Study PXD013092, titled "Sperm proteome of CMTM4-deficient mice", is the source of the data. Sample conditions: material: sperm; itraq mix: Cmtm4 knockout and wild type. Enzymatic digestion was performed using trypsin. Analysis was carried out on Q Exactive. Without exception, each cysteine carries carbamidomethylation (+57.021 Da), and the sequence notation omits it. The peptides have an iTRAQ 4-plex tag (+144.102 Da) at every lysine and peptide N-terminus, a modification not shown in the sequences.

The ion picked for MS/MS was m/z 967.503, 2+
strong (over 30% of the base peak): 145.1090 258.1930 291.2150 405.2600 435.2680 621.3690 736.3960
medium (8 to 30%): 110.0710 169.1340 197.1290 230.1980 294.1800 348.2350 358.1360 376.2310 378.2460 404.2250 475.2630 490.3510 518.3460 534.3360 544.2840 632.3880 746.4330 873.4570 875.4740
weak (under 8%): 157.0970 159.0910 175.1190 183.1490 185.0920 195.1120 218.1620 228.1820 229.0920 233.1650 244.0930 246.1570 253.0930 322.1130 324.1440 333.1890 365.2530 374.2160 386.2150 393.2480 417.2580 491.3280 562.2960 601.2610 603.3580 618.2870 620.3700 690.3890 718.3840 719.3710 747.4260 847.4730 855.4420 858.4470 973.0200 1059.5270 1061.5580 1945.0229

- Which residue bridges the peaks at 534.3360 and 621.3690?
  Spacing 87.0330 -> serine (S), residue mass 87.0320.

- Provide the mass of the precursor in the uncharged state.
  It is 1932.991 Da, since (m/z − 1.00728) × 2 gives that value.

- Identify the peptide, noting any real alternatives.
  IFINNEWHN(deam)SVSGK (0.99)

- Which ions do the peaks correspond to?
  110.0710 -> imm. H | 145.1090 -> whole tag | 159.0910 -> imm. W | 229.0920 -> internal NN | 230.1980 -> a1 | 244.0930 -> internal NE | 253.0930 -> internal HN(deam) | 258.1930 -> b1 | 291.2150 -> y1 | 324.1440 -> internal WH | 348.2350 -> y2 | 358.1360 -> internal NNE | 405.2600 -> b2 | 417.2580 -> y3-18 | 435.2680 -> y3 | 490.3510 -> a3 | 518.3460 -> b3 | 534.3360 -> y4 | 603.3580 -> y5-18 | 621.3690 -> y5 | 632.3880 -> b4 | 718.3840 -> y6-18 | 719.3710 -> y6-17 | 736.3960 -> y6 | 746.4330 -> b5 | 847.4730 -> a6 | 855.4420 -> y7-18 | 858.4470 -> b6-17 | 873.4570 -> y7 | 875.4740 -> b6 | 1059.5270 -> y8 | 1061.5580 -> b7